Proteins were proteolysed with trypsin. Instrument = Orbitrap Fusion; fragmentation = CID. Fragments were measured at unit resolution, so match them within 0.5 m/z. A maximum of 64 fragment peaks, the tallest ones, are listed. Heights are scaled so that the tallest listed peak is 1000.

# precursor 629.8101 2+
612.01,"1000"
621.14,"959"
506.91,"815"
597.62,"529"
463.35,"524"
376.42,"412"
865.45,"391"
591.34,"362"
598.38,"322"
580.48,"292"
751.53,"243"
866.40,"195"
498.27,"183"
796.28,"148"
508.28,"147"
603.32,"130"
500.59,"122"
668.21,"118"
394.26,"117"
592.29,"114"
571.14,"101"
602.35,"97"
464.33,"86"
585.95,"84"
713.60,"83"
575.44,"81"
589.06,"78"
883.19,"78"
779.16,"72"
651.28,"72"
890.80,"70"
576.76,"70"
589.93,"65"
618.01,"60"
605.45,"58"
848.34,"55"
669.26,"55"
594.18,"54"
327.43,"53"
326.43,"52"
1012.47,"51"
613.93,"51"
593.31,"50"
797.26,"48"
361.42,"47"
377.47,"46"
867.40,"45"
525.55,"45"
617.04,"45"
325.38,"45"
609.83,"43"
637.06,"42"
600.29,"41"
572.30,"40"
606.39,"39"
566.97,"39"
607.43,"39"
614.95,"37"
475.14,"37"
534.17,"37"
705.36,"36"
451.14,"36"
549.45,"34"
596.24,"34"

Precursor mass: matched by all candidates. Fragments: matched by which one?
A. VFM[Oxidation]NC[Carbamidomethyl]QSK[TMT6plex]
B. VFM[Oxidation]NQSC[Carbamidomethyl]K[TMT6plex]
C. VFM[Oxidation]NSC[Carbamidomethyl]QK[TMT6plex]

A, i.e. VFM[Oxidation]NC[Carbamidomethyl]QSK[TMT6plex]. For the b and y ions, the match counts are 13 for A, 9 for B and 9 for C.

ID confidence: confident, 99%
Peak labels: 621.14 = precursor-H2O^2+; 506.91 = y6^2+; 463.35 = y2; 376.42 = y1 or y4^2+; 865.45 = y5; 591.34 = y3; 580.48 = y7^2+; 751.53 = y4; 796.28 = b6; 508.28 = b4; 668.21 = b5; 394.26 = b3; 592.29 = y3 isotope; 464.33 = y2 isotope; 651.28 = b5-NH3; 669.26 = b5 isotope; 1012.47 = y6; 797.26 = b6 isotope